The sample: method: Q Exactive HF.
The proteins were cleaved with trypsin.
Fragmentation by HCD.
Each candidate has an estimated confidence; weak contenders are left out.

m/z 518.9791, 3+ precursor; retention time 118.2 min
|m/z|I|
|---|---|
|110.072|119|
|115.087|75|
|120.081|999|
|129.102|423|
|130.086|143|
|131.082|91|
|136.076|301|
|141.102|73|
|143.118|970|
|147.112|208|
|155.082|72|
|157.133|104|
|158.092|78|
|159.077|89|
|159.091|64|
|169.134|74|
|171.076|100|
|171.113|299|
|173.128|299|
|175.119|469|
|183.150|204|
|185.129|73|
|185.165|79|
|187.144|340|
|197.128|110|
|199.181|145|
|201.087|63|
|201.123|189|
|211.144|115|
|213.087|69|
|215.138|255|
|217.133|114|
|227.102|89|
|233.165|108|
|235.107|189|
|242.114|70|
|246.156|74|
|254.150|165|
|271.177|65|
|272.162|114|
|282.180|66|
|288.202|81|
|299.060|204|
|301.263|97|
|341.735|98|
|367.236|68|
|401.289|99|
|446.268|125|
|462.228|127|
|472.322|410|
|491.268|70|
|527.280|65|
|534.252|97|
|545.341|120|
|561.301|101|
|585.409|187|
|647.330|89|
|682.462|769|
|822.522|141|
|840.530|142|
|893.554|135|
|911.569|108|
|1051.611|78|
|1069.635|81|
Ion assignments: 175.119 = y1; 288.202 = y2; 401.289 = y3; 472.322 = y4; 585.409 = y5; 682.462 = y6; 341.735 = y6++; 840.530 = y8; 911.569 = y9; 1069.635 = y11; 171.113 = b2; 272.162 = b3; 158.092 = y1-NH3; 271.177 = y2-NH3; 822.522 = y8-H2O; 893.554 = y9-H2O; 254.150 = b3-H2O; 367.236 = b4-H2O; 143.118 = a2; 131.082 = internal SA-CO; 157.133 = internal LA-CO; 159.077 = internal SA; 173.128 = internal VT-CO; 183.150 = internal PL-CO; 185.129 = internal LA; 187.144 = internal TL-CO; 197.128 = internal TL-H2O; 201.123 = internal VT; 211.144 = internal PL; 215.138 = internal TL; 282.180 = internal PLA
Best hit: AVTLTSAAGTPLAILR
How sure: 0.99
Modifications: none; Chemical formula: C69H123N19O21; Theoretical neutral mass: 1553.9141 Da; Explained intensity: 57%; Backbone bonds with an ion: 11 of 15; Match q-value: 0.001; Protein match: Adenylyl-sulfate kinase (PANT1444_LOCUS11731, A0A7S0HQZ9); Position in protein: 510-525; Neutral mass: 1553.915 Da; Order not fixed by the main ion series: A1-V2, L4-T5, S6-A7, G9-T10